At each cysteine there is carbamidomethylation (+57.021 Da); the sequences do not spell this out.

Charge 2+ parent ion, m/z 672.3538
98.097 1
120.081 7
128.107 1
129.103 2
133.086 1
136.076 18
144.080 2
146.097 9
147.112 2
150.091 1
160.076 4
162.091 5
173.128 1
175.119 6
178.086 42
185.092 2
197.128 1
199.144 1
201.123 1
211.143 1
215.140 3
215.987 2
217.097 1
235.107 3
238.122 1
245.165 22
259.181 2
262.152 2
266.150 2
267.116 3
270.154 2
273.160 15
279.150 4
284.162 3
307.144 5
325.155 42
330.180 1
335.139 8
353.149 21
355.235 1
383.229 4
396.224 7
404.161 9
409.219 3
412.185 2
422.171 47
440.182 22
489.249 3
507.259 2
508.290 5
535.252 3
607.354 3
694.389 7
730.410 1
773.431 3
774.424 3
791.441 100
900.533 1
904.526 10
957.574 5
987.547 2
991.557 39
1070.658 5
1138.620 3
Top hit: [+42.0106]-YFSLPSVVFSR
Estimated probability: 85%
Close rivals: other [15%]
PTMs: acetylation on the N-terminus | Elemental formula: C65H94N14O17 | Monoisotopic mass: 1342.6921 Da | Bonds covered: 10 of 10 | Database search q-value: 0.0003 | Source protein: UDP-glucuronosyltransferase 1A7 (Ugt1a7, Q6ZQM8) | Organism: Mus musculus
Explained peaks:
mz,ion
175.119,y1 +R
262.152,y2 +S
409.219,y3 +F
508.290,y4 +V
607.354,y5 +V
694.389,y6 +S
791.441,y7 +P
396.224,y7^2+
904.526,y8 +L
991.557,y9 +S
1138.620,y10 +F
353.149,b2 +[+42.0106]-YF
440.182,b3 +S
773.431,y7-H2O
335.139,b2-H2O
422.171,b3-H2O
535.252,b4-H2O
178.086,a1
325.155,a2
412.185,a3
173.128,internal-SL-CO
185.092,internal-PS
199.144,internal-VV
201.123,internal-SL
211.143,internal-LP
217.097,internal-FS-H2O
235.107,internal-FS
266.150,internal-PSV-H2O
284.162,internal-PSV
383.229,internal-PSVV
120.081,imm. F
136.076,imm. Y

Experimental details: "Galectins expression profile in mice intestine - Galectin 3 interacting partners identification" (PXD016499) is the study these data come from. The analysed material came from Mus musculus. The sample: strain: C57BL/6; material: jejunum enterocytes. Protein digestion was performed with trypsin. MS/MS fragmentation: HCD.